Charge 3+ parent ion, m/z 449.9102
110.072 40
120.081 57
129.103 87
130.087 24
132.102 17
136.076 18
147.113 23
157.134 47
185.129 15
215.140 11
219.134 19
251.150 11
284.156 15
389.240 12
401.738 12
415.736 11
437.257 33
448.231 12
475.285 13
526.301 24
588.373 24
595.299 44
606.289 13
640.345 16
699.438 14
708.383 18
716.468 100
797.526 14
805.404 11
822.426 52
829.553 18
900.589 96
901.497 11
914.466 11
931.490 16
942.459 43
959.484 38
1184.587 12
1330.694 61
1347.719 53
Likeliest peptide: QRYFLNHIEK - 99%
Formula: C62H94N18O16
Intensity explained: 51%
Cleavages seen: 6 of 9
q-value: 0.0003
Measured neutral mass: 1346.709 Da
Order taken from the database: Q1-Y3, I8-E9
Labelled peaks:
110.072	immonium H
120.081	immonium F
129.103	y(1)-H2O
130.087	y(1)-NH3
136.076	immonium Y
147.113	y(1)
389.240	y(3)
448.231	b(3)
526.301	y(4)
595.299	b(4)
640.345	y(5)
708.383	b(5)
805.404	b(6)-NH3
822.426	b(6)
931.490	a(7)
942.459	b(7)-NH3
959.484	b(7)
1184.587	b(9)-NH3
1347.719	prec

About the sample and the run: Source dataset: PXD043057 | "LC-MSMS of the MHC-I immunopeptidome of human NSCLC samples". organism=Homo sapiens. Experimental condition: material: lung tumor tissue; clinical group: non-small cell lung carcinoma; extract: MHC class I immunoprecipitation (W6/32), eluted peptides. The peptides went into the measurement without being digested by a protease. MS/MS acquired on orbitrap.